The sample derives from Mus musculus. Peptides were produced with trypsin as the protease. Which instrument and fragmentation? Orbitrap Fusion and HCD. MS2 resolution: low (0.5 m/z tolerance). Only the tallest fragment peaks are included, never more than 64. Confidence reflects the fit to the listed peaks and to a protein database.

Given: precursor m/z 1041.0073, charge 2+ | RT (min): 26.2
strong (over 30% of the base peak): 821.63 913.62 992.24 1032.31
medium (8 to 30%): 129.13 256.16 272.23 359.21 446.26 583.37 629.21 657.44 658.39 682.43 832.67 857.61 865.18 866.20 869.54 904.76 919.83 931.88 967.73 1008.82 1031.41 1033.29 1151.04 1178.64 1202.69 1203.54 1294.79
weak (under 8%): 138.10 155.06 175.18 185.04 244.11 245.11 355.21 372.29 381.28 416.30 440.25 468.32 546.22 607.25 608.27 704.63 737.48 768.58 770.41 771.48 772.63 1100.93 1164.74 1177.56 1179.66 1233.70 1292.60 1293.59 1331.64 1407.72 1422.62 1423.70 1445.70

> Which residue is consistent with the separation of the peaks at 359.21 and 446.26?
It works out to 87.05, which fits serine (S) (residue mass 87.03).

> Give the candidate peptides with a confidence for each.
GPTPSPVNEQSSAFVHSSPR
Match confidence: confident

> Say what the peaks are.
y17 2+ 913.62 | parent-H2O 2+ 1032.31 | y15 2+ 821.63 | y5 583.37 | y11 1202.69 | y4 446.26 | y16 2+ 865.18 | y6 682.43 | y3 359.21 | y11 iso1 1203.54 | y12-H2O 2+ 657.44 | b3 256.16 | y2 272.23 | b5 440.25 | y12 1331.64 | y13 1445.70 | b2 155.06 | b2-NH3 138.10 | y1 175.18